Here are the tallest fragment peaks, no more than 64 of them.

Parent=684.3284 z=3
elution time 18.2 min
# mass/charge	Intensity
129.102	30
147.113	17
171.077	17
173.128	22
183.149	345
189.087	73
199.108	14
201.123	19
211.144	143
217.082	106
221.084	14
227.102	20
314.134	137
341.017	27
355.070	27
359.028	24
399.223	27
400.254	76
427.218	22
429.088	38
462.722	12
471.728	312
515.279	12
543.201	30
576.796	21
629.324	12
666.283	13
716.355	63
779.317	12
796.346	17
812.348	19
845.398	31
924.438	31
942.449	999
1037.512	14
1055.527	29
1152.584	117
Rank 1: SLVKPEMDKEQETEMEK
Probability: 60%
Not ruled out: nothing close
Neutral mass: 2049.963 Da
Labelled peaks: 129.102 = y1-H2O; 147.113 = y1; 173.128 = a2; 201.123 = b2; 812.348 = y13++
Probable second peptide in the scan: SEPIPESNDGPVK (2+), giving 217.082 = b2; 314.134 = b3; 400.254 = y4; 427.218 = b4; 515.279 = y5; 629.324 = y6; 716.355 = y7; 845.398 = y8; 942.449 = y9; 1152.584 = y11

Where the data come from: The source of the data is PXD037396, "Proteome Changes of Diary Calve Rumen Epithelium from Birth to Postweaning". Sample from Bos taurus. Sample details: strain: Holstein; material: rumen epithelium. Proteins were proteolysed with trypsin. Setup: Q Exactive HF, HCD.